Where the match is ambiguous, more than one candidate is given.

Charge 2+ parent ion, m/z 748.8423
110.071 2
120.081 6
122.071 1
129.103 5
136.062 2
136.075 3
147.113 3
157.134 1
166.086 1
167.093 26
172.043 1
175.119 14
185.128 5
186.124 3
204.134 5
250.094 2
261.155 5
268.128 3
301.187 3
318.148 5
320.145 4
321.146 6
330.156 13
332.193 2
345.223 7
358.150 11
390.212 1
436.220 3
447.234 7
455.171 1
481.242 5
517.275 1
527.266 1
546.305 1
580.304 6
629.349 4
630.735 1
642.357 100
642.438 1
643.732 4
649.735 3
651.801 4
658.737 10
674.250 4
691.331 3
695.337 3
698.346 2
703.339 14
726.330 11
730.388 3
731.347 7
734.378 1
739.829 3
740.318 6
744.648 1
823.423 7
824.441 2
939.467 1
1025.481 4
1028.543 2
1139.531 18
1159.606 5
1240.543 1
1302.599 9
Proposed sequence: [Carbamidomethyl]-HYNSDKDLYER (prob. 0.60); else H[Carbamidomethyl]YNSDKDLYER (prob. 0.30)
Same sequence; the site is what is uncertain.
Precursor neutral mass: 1495.670 Da
Fragment matches for the leading candidate: y1+ 175.12, y4+ 580.30, y5+ 695.34, y6+ 823.42, y8+ 1025.48, y9+ 1139.53, y10+ 1302.60, y10++ 651.80, b2+ 358.15, b5+ 674.25, b3-NH3+ 455.17, a1+ 167.09, a2+ 330.16, parent-H2O++ 739.83, parent-NH3++ 740.32, Imm-H 110.07, Imm-Y 136.08

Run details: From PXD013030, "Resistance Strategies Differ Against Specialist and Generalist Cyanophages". The sample: organism: Synechococcus; treatment: cyanophage infection. Proteolysis: trypsin. Instrument: Q Exactive (fragmentation by HCD).